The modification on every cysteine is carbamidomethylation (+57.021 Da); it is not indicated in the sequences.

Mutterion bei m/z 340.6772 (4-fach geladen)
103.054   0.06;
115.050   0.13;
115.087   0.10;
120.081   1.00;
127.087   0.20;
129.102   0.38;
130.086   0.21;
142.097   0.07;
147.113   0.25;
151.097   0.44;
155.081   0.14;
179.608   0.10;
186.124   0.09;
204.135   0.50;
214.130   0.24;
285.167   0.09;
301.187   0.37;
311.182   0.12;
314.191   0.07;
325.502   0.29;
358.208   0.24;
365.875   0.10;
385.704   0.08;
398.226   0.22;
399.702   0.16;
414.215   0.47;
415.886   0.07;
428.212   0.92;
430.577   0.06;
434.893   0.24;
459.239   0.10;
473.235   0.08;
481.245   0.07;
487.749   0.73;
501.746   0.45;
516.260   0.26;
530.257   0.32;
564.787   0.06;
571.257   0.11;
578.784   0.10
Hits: {"GGR[Methyl]GGGDR[Methyl]GGFGPGK": "85%", "another sequence or form": "15%"}
Monoisotopic mass: 1358.6803 Da | Precursor error: -0.5 ppm | Backbone bonds with an ion: 11 of 14 | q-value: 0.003 | Protein's organism: Homo sapiens
Assigned peaks:
103.054   0.06 ?;
115.050   0.13 b2;
115.087   0.10 ?;
120.081   1.00 immonium F;
127.087   0.20 int(GP-CO);
129.102   0.38 y1-H2O;
130.086   0.21 y1-NH3;
142.097   0.07 ?;
147.113   0.25 y1;
151.097   0.44 y3^2;
155.081   0.14 int(GP);
179.608   0.10 y4^2;
186.124   0.09 y2-H2O;
204.135   0.50 y2;
214.130   0.24 ?;
285.167   0.09 b3;
301.187   0.37 y3;
311.182   0.12 ?;
314.191   0.07 ?;
325.502   0.29 ?;
358.208   0.24 y4;
365.875   0.10 ?;
385.704   0.08 ?;
398.226   0.22 ?;
399.702   0.16 b9^2;
414.215   0.47 ?;
415.886   0.07 y13^3;
428.212   0.92 b10^2;
430.577   0.06 ?;
434.893   0.24 y14^3;
459.239   0.10 ?;
473.235   0.08 ?;
481.245   0.07 y10^2;
487.749   0.73 ?;
501.746   0.45 b11^2;
516.260   0.26 ?;
530.257   0.32 b12^2;
564.787   0.06 ?;
571.257   0.11 b7;
578.784   0.10 b13^2

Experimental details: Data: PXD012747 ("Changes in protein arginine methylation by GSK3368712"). Material from Homo sapiens was analysed. The peptides result from digestion with trypsin. Ion dissociation was performed by HCD.